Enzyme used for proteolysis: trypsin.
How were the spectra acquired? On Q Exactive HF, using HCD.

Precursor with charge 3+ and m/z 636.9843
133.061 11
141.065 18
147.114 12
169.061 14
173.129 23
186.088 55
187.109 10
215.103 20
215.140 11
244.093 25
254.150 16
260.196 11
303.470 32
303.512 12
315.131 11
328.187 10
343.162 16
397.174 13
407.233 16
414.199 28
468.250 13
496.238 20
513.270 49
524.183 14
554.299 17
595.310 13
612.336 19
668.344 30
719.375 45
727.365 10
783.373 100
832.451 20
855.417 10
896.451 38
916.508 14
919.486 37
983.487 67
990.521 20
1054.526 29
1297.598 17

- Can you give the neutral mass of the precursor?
  Applying (m/z − 1.00728) × 3 yields 1907.931 Da.

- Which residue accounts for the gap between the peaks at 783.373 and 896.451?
  The gap amounts to 113.078; the matching residue is leucine or isoleucine (L/I) at residue mass 113.084.

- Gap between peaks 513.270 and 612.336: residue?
  The residue mass of valine (V) is 99.068, which matches the gap of 99.066.

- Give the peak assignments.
  y1 +K: 147.114
y2 +I: 260.196
y3 +M(ox): 407.233
y4 +F: 554.299
y5 +N: 668.344
y6 +D: 783.373
y7 +I: 896.451
y8 +S: 983.487
y9 +A: 1054.526
y11 +DQ: 1297.598
b2 +AN: 186.088
b4 +LD: 414.199
b5 +V: 513.270
b6 +V: 612.336
b7 +D: 727.365
b8 +Q: 855.417
y6-CH4SO: 719.375
y8-CH4SO: 919.486
y9-CH4SO: 990.521
b2-NH3: 169.061
b4-NH3: 397.174
b5-NH3: 496.238
b6-NH3: 595.310
int(DV-CO): 187.109
int(DV): 215.103
int(DQ): 244.093
int(DQA): 315.131
int(LDV): 328.187
int(NLD): 343.162
int(DNFM(ox)): 524.183

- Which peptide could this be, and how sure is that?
  ANLDVVDQASIDNFM(ox)IK
Probability correct: 99%

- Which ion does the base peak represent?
  m/z 783.373, ion y6, the last 6 residues (DNFMIK), charge 1+.

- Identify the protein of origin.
  Enolase (Eno, P15007), residues 147 to 163.

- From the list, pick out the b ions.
  b2, b4, b5, b6, b7 and b8.